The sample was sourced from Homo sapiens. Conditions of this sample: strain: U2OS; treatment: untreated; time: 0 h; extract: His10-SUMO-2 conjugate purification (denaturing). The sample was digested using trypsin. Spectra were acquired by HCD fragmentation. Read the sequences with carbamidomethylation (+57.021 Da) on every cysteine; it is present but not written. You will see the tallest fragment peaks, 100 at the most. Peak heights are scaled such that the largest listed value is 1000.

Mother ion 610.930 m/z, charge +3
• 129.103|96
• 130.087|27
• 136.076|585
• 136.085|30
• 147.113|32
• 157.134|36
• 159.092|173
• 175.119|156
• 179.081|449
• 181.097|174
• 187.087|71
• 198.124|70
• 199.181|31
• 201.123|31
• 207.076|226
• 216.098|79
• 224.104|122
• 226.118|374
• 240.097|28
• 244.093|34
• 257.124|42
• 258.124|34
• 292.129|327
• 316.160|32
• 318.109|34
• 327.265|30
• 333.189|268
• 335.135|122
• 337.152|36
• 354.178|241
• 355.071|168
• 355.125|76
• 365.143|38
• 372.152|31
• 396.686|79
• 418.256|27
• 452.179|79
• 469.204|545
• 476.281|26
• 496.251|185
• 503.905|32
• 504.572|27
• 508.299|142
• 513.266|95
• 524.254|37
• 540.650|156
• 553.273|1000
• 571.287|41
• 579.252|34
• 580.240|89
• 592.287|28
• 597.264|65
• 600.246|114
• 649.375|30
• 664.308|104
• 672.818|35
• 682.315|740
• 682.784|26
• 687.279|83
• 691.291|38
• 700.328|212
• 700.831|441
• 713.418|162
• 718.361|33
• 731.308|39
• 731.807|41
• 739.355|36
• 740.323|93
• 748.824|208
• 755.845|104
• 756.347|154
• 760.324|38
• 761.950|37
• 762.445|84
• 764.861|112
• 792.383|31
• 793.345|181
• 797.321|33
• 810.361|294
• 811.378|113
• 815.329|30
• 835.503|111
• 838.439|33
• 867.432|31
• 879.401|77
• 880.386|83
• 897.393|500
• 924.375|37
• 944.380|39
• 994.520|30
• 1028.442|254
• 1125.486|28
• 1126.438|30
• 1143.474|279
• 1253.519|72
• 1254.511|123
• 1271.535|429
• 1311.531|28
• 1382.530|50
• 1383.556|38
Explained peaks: 136.076 -> immonium Y; 175.119 -> y(1); 179.081 -> a(1); 198.124 -> internal QP-CO; 207.076 -> b(1); 216.098 -> internal SQ; 226.118 -> internal QP; 244.093 -> internal QD; 257.124 -> internal QQ; 316.160 -> y(3)-NH3; 318.109 -> b(2)-NH3; 333.189 -> y(3); 335.135 -> b(2); 354.178 -> internal QPQ; 372.152 -> internal QQD; 396.686 -> y(7)-H2O++; 469.204 -> internal PQQD; 496.251 -> y(4); 553.273 -> y(5); 600.246 -> internal PQQDM; 664.308 -> y(6)-H2O; 682.315 -> y(6); 687.279 -> internal PQQDMS; 691.291 -> y(12)-H2O++; 748.824 -> y(13)++; 793.345 -> y(7)-NH3; 879.401 -> y(8)-H2O; 880.386 -> y(8)-NH3; 1028.442 -> y(9); 1126.438 -> y(10)-NH3; 1143.474 -> y(10); 1253.519 -> y(11)-H2O; 1254.511 -> y(11)-NH3; 1271.535 -> y(11)
Putative IDs:
- (carb)-YQPQQDMSQEGYGTR 0.99
Mods: carbamylation on the N-terminus
Source protein: AT-rich interactive domain-containing protein 1B (ARID1B, Q8NFD5)
Location: 708-722
Species: Homo sapiens
Precursor neutral mass: 1829.768 Da
Stretches of unproven order: P3-Q4, M7-Q9, G13-T14